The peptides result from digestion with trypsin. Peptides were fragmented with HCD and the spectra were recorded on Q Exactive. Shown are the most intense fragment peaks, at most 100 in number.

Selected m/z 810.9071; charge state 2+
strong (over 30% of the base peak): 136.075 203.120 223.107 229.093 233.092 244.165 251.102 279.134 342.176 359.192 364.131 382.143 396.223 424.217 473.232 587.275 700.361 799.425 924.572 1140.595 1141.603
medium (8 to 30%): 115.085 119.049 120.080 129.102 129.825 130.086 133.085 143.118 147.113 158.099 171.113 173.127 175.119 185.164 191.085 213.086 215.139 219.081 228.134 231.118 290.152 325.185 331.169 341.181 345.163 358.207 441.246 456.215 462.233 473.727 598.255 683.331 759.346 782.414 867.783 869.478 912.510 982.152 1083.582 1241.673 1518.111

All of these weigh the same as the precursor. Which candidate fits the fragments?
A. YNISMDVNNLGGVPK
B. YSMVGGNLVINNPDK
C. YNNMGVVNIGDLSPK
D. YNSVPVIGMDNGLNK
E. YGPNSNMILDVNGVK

Option B, YSMVGGNLVINNPDK. b and y ions matched to peaks: 2 for A, 11 for B, 2 for C, 1 for D and 1 for E.

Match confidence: 0.99
Peaks accounted for: 147.113 y1, 359.192 y3, 473.232 y4, 587.275 y5, 700.361 y6, 799.425 y7, 912.510 y8, 1083.582 y10, 1140.595 y11, 251.102 b2, 382.143 b3, 129.102 y1-H2O, 130.086 y1-NH3, 341.181 y3-H2O, 456.215 y4-NH3, 683.331 y6-NH3, 782.414 y7-NH3, 233.092 b2-H2O, 364.131 b3-H2O, 223.107 a2, 191.085 int(SM-CO), 213.086 int(PD), 219.081 int(SM), 228.134 int(NL), 229.093 int(NN), 342.176 int(INN), 441.246 int(VINN), 136.075 imm(Y), 1141.603 y11 isotope